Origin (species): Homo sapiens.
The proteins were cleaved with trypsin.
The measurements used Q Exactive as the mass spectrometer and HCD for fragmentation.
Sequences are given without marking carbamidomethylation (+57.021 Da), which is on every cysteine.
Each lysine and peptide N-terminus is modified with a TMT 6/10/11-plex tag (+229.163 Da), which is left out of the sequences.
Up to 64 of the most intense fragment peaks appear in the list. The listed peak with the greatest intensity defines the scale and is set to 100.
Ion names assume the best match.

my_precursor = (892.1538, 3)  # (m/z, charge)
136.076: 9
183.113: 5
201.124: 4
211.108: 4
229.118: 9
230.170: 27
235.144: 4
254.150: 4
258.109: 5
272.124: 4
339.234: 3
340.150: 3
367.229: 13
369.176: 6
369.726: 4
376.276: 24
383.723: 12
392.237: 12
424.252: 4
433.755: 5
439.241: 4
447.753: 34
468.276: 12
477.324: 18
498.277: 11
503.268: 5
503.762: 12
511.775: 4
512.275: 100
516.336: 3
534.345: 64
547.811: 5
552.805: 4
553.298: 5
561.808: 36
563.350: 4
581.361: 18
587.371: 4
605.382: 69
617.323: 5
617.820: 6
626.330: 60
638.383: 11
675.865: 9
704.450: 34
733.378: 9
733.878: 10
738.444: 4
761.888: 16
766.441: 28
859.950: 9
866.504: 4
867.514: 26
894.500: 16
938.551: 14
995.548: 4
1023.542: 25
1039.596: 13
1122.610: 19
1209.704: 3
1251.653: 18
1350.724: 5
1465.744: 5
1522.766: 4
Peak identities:
immonium Y	136.076
int(EV-28)	201.124
int(EV-18)	211.108
int(EV)	229.118
tag ion	230.170
int(QE)	258.109
int(VDG)	272.124
a(1)	339.234
b(1)	367.229
y(1)	376.276
b(5)^2	383.723
b(6)-17^2	439.241
b(6)^2	447.753
b(2)	468.276
y(2)	477.324
b(7)-18^2	503.268
b(7)-17^2	503.762
b(7)^2	512.275
y(3)-18	516.336
y(3)	534.345
b(8)-18^2	552.805
b(8)-17^2	553.298
b(8)^2	561.808
b(3)-18	563.350
b(3)	581.361
y(4)-18	587.371
y(4)	605.382
b(9)-18^2	617.323
b(9)-17^2	617.820
b(9)^2	626.330
b(4)	638.383
b(10)^2	675.865
y(5)	704.450
b(11)^2	733.378
b(11)^2 M+1	733.878
a(5)	738.444
b(12)^2	761.888
b(5)	766.441
b(14)-18^2	859.950
a(6)	866.504
y(6)	867.514
b(6)	894.500
y(7)	938.551
a(7)	995.548
b(7)	1023.542
y(8)	1039.596
b(8)	1122.610
y(10)	1209.704
b(9)	1251.653
b(10)	1350.724
b(11)	1465.744
b(12)	1522.766
Peptide candidates:
  HTLGQQEVEVDGLTAYVAGTK: high
Molecular formula: C112[13C]8H194N28[15N]2O38 | Precursor error: +0.6 ppm | Matched intensity: 93% | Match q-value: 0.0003 | Protein: N-acetylglucosamine-6-phosphate deacetylase (AMDHD2, Q9Y303) | Protein positions: 306-326 | Taxon: Homo sapiens